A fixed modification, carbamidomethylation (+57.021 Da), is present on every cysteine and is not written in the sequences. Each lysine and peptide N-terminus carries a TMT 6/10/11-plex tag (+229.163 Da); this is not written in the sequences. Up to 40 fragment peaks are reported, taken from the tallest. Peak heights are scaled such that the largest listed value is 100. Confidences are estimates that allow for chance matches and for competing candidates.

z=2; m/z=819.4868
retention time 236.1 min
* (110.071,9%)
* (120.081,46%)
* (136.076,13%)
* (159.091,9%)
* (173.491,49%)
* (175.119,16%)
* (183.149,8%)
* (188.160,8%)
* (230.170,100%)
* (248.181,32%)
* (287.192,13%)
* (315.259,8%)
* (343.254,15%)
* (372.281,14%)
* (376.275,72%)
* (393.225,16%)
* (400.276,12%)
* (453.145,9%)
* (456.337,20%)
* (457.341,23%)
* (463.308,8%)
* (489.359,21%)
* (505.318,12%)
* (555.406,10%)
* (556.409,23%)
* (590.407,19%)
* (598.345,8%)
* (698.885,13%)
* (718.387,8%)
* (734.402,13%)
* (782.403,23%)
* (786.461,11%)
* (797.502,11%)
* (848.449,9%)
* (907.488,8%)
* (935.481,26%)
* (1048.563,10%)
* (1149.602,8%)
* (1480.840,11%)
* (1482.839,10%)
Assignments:
m/z 376.275: y1
m/z 489.359: y2
m/z 590.407: y3
m/z 287.192: b1
m/z 400.276: b2
m/z 848.449: b6
m/z 935.481: b7
m/z 1048.563: b8
m/z 372.281: a2
m/z 907.488: a7
m/z 120.081: Imm-F
m/z 230.170: intact tag
Putative IDs: {"GIFN(-17.03)GFSITLK": 0.70, "other": 0.30}
Precursor neutral mass: 1636.959 Da

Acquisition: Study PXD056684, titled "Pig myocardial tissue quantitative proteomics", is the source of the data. Sample organism: Sus scrofa domesticus. The sample: strain: Large White; material: myocardial tissue. Proteolysis was carried out with trypsin. Fragmentation was carried out by HCD, with Orbitrap Fusion as the instrument.